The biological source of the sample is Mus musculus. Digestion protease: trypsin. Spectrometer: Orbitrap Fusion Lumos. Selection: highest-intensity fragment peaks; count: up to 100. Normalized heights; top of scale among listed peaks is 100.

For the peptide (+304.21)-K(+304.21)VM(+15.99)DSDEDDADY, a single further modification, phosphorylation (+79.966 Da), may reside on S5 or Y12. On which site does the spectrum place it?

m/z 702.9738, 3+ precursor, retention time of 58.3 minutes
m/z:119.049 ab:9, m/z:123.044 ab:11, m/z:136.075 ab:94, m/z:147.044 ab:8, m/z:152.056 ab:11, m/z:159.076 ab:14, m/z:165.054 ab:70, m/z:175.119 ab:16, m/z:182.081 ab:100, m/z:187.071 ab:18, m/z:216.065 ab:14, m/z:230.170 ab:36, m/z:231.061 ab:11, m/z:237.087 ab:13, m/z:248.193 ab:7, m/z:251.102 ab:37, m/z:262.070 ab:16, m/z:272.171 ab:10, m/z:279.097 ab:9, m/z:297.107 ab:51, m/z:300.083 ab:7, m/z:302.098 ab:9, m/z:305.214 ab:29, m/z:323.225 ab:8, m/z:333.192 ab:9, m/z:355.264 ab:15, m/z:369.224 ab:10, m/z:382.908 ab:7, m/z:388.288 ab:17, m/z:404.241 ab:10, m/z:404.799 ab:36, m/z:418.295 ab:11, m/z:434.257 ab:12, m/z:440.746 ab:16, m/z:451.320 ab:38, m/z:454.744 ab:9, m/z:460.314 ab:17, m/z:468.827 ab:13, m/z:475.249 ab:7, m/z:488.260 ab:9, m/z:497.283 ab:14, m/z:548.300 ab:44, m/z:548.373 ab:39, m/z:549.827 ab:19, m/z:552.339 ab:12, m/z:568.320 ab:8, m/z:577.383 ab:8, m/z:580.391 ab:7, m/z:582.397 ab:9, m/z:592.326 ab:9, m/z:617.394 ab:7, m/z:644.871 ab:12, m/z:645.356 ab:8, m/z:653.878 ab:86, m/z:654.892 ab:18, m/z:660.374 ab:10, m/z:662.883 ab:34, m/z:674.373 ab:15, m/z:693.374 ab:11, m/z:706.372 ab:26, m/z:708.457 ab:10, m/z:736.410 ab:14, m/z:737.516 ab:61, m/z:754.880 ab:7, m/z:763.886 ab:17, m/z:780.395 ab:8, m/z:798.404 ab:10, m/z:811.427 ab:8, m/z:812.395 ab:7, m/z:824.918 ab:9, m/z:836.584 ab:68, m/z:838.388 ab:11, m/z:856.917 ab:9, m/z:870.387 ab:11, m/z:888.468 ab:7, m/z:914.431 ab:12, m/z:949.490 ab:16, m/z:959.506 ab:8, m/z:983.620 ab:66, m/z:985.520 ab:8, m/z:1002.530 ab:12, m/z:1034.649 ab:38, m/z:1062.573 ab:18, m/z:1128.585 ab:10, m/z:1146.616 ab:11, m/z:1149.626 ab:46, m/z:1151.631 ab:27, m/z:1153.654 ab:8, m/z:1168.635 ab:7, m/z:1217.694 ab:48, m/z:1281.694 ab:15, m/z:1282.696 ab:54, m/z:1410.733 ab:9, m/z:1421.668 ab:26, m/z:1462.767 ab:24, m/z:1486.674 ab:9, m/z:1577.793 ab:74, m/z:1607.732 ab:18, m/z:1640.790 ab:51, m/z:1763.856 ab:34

y1 at 182.081, y2 at 297.107 and b9^2 at 870.387 can be matched with the modification on S5, but not with it on Y12. Position of the modification: S5. Written out: (+304.21)-K(+304.21)VM(+15.99)DS(+79.97)DEDDADY.

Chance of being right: 99%
Assignments:
182.081	y1
297.107	y2
737.516	b1
836.584	b2
983.620	b3
549.827	b4^2
870.387	b9^2
279.097	y2-18
1034.649	b4-64
1282.696	b6-98
706.372	b7-98^2
763.886	b8-98^2
856.917	b10-98^2
914.431	b11-98^2
302.098	internal DDA
136.075	imm. Y
305.214	tag ion